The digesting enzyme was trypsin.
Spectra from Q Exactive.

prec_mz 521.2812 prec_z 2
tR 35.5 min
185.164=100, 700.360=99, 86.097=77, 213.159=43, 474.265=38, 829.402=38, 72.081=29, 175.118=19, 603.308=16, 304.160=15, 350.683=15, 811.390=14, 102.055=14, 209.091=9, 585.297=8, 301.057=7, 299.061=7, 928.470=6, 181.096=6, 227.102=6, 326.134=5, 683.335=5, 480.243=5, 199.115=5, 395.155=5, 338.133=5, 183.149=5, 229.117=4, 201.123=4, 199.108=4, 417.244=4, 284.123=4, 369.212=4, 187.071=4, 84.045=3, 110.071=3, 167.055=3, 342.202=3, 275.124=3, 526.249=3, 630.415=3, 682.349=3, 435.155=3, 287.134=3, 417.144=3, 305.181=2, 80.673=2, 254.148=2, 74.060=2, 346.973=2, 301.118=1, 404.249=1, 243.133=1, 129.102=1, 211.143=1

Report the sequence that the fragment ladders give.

Precursor: m/z 521.2812; charge: 2+; neutral mass: 1040.548 Da.

y ladder, read from the C-terminal end, beginning with water plus a proton (19.018):
y1 175.118: +156.100 = R
y2 304.160: +129.042 = E
y3 417.244: +113.084 = L/I
y4 474.265: +57.021 = G
y5 603.308: +129.043 = E
y6 700.360: +97.052 = P
y7 829.402: +129.042 = E
y8 928.470: +99.068 = V
How far from the last y ion to MH+? 113.09 = L/I

b series, N-terminal residue first, counted from a proton (1.007):
b2 213.159: +212.152 = perhaps L/I + V (order unknown)
b3 342.202: +129.043 = E

The matching sequence is LVEPEGIER, which has a calculated mass of 1040.550 Da. Telling L from I takes more than these masses.

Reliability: 0.99
Peak assignments: 175.118 y1; 304.160 y2; 417.244 y3; 474.265 y4; 603.308 y5; 700.360 y6; 350.683 y6++; 829.402 y7; 928.470 y8; 213.159 b2; 342.202 b3; 287.134 y2-NH3; 585.297 y5-H2O; 682.349 y6-H2O; 683.335 y6-NH3; 811.390 y7-H2O; 185.164 a2; 187.071 int EG; 199.108 int EP-CO; 201.123 int VE-CO; 209.091 int EP-H2O; 227.102 int EP; 229.117 int VE; 243.133 int IE; 284.123 int PEG; 526.249 int PEGIE; 72.081 imm. V; 84.045 imm. E-H2O; 86.097 imm. L/I; 102.055 imm. E